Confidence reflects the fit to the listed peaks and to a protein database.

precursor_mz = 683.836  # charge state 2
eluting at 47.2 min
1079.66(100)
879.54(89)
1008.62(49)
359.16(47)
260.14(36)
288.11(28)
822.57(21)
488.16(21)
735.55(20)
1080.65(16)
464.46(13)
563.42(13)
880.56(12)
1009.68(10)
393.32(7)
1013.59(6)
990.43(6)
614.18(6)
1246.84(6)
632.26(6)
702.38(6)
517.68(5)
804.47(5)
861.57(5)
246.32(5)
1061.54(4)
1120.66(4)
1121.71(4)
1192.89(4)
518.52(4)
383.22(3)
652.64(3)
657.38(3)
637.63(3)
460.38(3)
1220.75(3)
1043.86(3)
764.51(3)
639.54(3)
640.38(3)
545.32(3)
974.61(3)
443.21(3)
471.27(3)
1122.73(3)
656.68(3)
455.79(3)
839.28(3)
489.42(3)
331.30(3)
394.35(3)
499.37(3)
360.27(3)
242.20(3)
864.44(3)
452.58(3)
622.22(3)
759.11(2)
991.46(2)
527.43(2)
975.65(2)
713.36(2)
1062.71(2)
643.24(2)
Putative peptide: C(+71.04)LAEGSGDVAFVK - 90%
Elemental formula: C59H95N15O20S | Theoretical neutral mass: 1365.6599 Da | Bond coverage: 10 of 12 | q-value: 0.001 | Observed mass: 1365.657 Da | Residues whose order the peaks leave open: C1-L2, G7-D8
Labelled peaks:
246.32	y2+
260.14	a2+
288.11	b2+
331.30	a3+
359.16	b3+
360.27	b3+ iso1
393.32	y3+
460.38	a4+
464.46	y4+
488.16	b4+
527.43	b5-H2O+
545.32	b5+
563.42	y5+
735.55	y7+
822.57	y8+
861.57	y9-H2O+
879.54	y9+
880.56	y9+ iso1
974.61	b10+
975.65	b10+ iso1
1008.62	y10+
1009.68	y10+ iso1
1061.54	y11-H2O+
1062.71	y11-H2O+ iso1
1079.66	y11+
1080.65	y11+ iso1
1220.75	b12+

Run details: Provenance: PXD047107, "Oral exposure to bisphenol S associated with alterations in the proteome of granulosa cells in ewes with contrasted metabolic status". The specimen is from Ovis aries. The study examines how chronic oral bisphenol S exposure (0 or 50 µg/kg/day) affects the granulosa cell proteome of ewes on restricted or well-fed diets, in a 2x2 design with 4 pooled biological replicates per group. Sample details: strain: Ile-de-France; material: granulosa cells from preovulatory follicles; fraction: gel band 2. Protein digestion was performed with trypsin. Measurements were performed with LTQ Orbitrap Velos as the instrument. Expect fragment mass errors of up to 0.5 m/z.